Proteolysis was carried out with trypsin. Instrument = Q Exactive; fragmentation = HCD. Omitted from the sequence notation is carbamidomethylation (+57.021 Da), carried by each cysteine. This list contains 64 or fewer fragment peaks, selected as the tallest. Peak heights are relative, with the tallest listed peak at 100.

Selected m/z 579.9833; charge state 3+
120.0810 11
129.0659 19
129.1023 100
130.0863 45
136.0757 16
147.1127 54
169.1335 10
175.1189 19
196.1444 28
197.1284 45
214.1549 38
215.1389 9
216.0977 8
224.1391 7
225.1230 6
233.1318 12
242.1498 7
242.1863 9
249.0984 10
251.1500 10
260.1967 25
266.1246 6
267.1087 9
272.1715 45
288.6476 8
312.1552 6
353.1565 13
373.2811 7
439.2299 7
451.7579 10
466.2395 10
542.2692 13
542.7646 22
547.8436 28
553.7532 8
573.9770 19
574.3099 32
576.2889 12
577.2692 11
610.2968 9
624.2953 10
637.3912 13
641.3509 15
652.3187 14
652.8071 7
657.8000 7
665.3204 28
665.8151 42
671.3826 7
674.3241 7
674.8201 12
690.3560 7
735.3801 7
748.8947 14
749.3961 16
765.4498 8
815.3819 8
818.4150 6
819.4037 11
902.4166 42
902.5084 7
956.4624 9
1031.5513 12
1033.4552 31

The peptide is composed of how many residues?
The peptide is 14 residues long.

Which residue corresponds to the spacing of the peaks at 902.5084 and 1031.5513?
Peak-to-peak difference 129.0429; matches glutamate (E), residue mass 129.0426.

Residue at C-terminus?
Lysine (K).

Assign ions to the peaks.
129.10 = y1-H2O; 147.11 = y1; 130.09 = y1-NH3; 197.13 = internal-TL-H2O; 214.15 = a2; 574.31 = precursor-NH3(3+); 260.20 = y2; 542.76 = b9-NH3(2+); 573.98 = precursor-H2O(3+); 136.08 = imm(Y); 749.40 = y12(2+) M+1; 641.35 = y10(2+); 748.89 = y12(2+); 353.16 = internal-SQH; 542.27 = b9-H2O(2+); 637.39 = y5; 576.29 = b5-H2O; 674.82 = b11-NH3(2+); 1031.55 = y8; 819.40 = b7-NH3; 577.27 = b5-NH3; 451.76 = y7(2+); 249.10 = internal-EH-H2O; 251.15 = internal-HI; 624.30 = b10-NH3(2+); 466.24 = internal-ISQH; 215.14 = internal-TL; 242.19 = y2-H2O; 267.11 = internal-EH; 956.46 = b8-NH3; 288.65 = b5-H2O(2+); 765.45 = y6; 216.10 = internal-SQ; 674.32 = b11-H2O(2+); 373.28 = y3; 439.23 = b4-H2O; 902.51 = y7; 690.36 = b6-NH3; 242.15 = b2; 224.14 = b2-H2O; 266.12 = internal-QH; 818.42 = b7-H2O; 312.16 = b3-NH3; 225.12 = b2-NH3

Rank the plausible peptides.
QISQHIEHQYTLLK - 0.99